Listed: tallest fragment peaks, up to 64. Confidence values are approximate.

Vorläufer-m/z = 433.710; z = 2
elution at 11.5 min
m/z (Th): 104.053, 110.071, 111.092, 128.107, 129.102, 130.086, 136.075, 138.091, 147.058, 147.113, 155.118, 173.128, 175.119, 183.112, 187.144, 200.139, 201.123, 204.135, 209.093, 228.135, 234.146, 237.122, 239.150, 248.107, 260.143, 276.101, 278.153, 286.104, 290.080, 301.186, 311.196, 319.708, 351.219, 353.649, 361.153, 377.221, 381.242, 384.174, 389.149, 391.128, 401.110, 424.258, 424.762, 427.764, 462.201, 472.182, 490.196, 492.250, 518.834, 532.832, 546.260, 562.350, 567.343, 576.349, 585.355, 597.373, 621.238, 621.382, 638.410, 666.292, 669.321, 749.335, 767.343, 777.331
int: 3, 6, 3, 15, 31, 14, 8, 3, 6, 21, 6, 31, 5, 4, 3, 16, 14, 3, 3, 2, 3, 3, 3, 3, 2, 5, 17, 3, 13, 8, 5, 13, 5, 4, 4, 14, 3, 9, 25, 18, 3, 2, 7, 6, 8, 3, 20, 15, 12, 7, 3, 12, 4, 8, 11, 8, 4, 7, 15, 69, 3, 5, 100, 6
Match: VTC(pam)DVMK, fairly high
Mods: propionamide on C3
Elemental formula: C35H63N9O12S2
Bonds covered: 6 of 6
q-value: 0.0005
Protein: Glycosyl hydrolase family 109 protein 1 (Amuc_0017, B2UL75)
Residues: 161-167
Taxon: Akkermansia muciniphila
Order not fixed by the main ion series: none
Assigned peaks: 104.053 -> imm(M), 129.102 -> y1-H2O, 130.086 -> y1-NH3, 147.113 -> y1, 173.128 -> a2, 183.112 -> b2-H2O, 201.123 -> b2, 248.107 -> int(TC(pam)-CO), 260.143 -> y2-H2O, 276.101 -> int(TC(pam)), 278.153 -> y2, 290.080 -> int(C(pam)D), 377.221 -> y3, 384.174 -> y6^2, 389.149 -> int(C(pam)DV), 391.128 -> int(TC(pam)D), 462.201 -> a4, 472.182 -> b4-H2O, 490.196 -> b4, 492.250 -> y4, 666.292 -> y5, 749.335 -> y6-H2O, 767.343 -> y6

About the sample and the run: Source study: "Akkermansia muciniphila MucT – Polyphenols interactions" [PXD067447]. Species: Akkermansia muciniphila ATCC BAA-835. The digest was prepared with trypsin. Spectra were acquired by HCD fragmentation; the instrument was Orbitrap Exploris 480.